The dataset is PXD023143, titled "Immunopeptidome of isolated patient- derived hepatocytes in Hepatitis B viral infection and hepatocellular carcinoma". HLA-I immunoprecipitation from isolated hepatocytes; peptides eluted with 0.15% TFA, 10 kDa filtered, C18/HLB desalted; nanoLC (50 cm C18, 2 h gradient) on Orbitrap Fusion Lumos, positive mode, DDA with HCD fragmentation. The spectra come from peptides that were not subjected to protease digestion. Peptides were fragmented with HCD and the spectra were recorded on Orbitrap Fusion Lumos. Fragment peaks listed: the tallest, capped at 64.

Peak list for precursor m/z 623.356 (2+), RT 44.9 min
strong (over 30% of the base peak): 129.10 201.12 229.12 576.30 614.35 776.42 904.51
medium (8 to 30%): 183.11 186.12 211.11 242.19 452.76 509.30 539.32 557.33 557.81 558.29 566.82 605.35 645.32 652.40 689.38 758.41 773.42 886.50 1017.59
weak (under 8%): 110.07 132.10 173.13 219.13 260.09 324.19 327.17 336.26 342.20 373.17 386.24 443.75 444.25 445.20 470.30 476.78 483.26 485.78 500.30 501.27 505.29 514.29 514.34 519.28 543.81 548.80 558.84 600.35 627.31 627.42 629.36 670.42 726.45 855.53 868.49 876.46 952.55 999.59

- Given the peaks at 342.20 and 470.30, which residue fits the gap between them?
  Observed 128.10, residue mass 128.09, matched to lysine (K).

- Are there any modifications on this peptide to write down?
  No modifications to list.

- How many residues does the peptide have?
  12 residues in total.

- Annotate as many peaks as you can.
  132.10 y(1); 186.12 internal GK; 201.12 a(2); 211.11 b(2)-H2O; 219.13 y(2); 229.12 b(2); 242.19 internal IK; 260.09 internal DGS; 324.19 b(3)-H2O; 342.20 b(3); 373.17 y(4)-H2O; 386.24 internal KSLG; 443.75 y(9)-H2O²⁺; 444.25 y(9)-NH3²⁺; 452.76 y(9)²⁺; 470.30 b(4); 476.78 b(9)-H2O²⁺; 485.78 b(9)²⁺; 500.30 y(10)-H2O²⁺; 501.27 y(5)-H2O; 505.29 b(10)-H2O²⁺; 509.30 y(10)²⁺; 514.29 b(10)²⁺; 519.28 y(5); 539.32 b(5)-H2O; 548.80 b(11)-H2O²⁺; 557.33 b(5); 557.81 b(11)²⁺; 558.29 y(6)-H2O; 558.84 y(11)²⁺; 576.30 y(6); 614.35 precursor-H2O²⁺; 652.40 b(6)-H2O; 670.42 b(6); 689.38 y(7); 758.41 y(8)-H2O; 776.42 y(8); 855.53 b(8); 886.50 y(9)-H2O; 904.51 y(9); 952.55 b(9)-H2O; 999.59 y(10)-H2O; 1017.59 y(10)

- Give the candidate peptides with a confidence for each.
  EVIKSLGKDGSL (confidence 0.99)

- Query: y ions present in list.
  y1, y2, y5, y6, y7, y8, y9, y10 and y11.

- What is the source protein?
  General transcription factor 3C polypeptide 1 (GTF3C1, Q12789), residues 1601 to 1612.

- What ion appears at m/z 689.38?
  The ion observed at m/z 689.38 is y(7). It represents the last 7 residues (LGKDGSL), charge 1+.